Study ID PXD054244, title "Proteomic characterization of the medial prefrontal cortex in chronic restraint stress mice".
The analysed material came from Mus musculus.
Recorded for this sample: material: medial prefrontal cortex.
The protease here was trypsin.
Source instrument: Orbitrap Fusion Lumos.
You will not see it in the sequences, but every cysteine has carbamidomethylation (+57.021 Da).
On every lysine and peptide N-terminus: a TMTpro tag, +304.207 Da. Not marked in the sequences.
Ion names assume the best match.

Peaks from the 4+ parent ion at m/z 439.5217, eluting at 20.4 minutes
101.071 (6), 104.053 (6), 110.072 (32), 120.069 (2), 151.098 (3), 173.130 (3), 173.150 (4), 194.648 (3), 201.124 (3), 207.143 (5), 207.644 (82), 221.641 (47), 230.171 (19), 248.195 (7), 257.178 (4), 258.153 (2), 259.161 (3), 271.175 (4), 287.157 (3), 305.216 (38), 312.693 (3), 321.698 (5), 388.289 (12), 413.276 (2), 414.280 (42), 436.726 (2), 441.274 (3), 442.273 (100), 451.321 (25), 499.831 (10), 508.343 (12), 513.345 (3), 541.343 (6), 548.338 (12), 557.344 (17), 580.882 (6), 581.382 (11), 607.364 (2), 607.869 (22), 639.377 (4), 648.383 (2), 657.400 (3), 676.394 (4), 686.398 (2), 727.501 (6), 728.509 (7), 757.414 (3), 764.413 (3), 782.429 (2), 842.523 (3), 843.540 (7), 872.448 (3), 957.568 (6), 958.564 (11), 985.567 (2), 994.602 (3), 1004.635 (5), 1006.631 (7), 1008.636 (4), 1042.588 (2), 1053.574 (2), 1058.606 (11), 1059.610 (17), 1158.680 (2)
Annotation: {"442.273": "b1", "221.641": "b1^2+", "414.280": "a1", "305.216": "tag ion", "110.072": "imm H", "451.321": "y1", "607.869": "y5^2+", "557.344": "y4^2+", "548.338": "y4-H2O^2+", "499.831": "y3^2+", "541.343": "b2", "321.698": "b3^2+", "271.175": "b2^2+", "872.448": "b5", "312.693": "b3-H2O^2+", "764.413": "internal TDDK", "657.400": "y6^2+", "201.124": "internal VT", "173.130": "internal VT-CO", "757.414": "b4", "513.345": "a2", "436.726": "b5^2+"}
Leading candidate: HVTDDKK
ID confidence: 99%
PTMs: only the fixed ones | Formula: C59[13C]21H134N14[15N]6O22 | Monoisotopic mass: 1754.0508 Da | Mass error: +3.9 ppm | Explained intensity: 55% | Cleavages seen: 6 of 6 | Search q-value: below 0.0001 | Organism: Mus musculus | Observed mass: 1754.058 Da